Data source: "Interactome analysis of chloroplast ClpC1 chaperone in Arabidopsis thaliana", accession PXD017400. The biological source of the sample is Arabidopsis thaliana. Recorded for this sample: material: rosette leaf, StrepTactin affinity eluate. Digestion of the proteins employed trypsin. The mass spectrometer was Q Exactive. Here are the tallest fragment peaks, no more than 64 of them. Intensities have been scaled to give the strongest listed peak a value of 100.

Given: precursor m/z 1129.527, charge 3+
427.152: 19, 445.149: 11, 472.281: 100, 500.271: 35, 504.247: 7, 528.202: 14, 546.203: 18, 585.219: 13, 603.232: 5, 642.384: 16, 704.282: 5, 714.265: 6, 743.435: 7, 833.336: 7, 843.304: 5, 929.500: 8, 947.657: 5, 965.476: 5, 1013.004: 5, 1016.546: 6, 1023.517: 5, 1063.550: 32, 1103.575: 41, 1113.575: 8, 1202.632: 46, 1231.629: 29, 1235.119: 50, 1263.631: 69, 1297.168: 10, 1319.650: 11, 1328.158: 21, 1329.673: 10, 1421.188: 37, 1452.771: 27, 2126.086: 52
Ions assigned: b4-H2O 427.152, b4 445.149, y4 472.281, y9-NH3++ 500.271, b5-H2O 528.202, b5 546.203, b6-H2O 585.219, b6 603.232, y6 642.384, b7-H2O 714.265, y7 743.435, b8-H2O 843.304, y8 929.500, y18++ 1013.004, y9 1016.546, y19++ 1063.550, y10 1103.575, y11 1202.632, y23-CH4SO++ 1231.629, y22++ 1235.119, y23++ 1263.631, y24-NH3++ 1319.650, y24++ 1328.158, y26++ 1421.188, y13 1452.771, y19 2126.086
Rank 1: [+27.9949]-AESETGEEGPM[+15.9949]VTESDIQHIVSSWTGIPVEK [moderate, 65%] or AES[+27.9949]ETGEEGPM[+15.9949]VTESDIQHIVSSWTGIPVEK [very low, 20%]
The fragments leave the site open.
Source protein: Chaperone protein ClpC1, chloroplastic (CLPC1, Q9FI56); Organism: Arabidopsis thaliana; Precursor neutral mass: 3385.559 Da